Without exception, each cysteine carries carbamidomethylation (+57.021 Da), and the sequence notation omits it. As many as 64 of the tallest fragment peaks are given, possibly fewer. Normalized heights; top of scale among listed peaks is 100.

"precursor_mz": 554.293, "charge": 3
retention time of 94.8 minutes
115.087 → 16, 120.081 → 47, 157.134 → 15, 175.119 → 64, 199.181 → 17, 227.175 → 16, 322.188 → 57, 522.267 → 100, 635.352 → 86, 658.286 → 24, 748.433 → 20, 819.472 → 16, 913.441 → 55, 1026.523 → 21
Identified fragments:
| m/z | ion |
|---|---|
| 120.081 | immonium F |
| 175.119 | y1 |
| 199.181 | int. LI-CO |
| 227.175 | int. LI |
| 322.188 | y2 |
| 522.267 | y4 |
| 635.352 | y5 |
| 658.286 | b5 |
| 748.433 | y6 |
| 819.472 | y7 |
| 913.441 | b8 |
| 1026.523 | b9 |
Top hit: EQRDEIAALIAEFR, very high, 99%
Calculated mass: 1659.8580 Da | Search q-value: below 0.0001

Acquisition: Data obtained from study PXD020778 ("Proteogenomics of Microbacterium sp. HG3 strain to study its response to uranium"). The sample comes from Microbacterium sp. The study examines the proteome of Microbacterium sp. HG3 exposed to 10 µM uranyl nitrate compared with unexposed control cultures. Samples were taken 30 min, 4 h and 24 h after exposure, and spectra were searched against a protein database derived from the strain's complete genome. Recorded for this sample: strain: HG3. The proteins were cleaved with trypsin. Acquired on Q Exactive HF.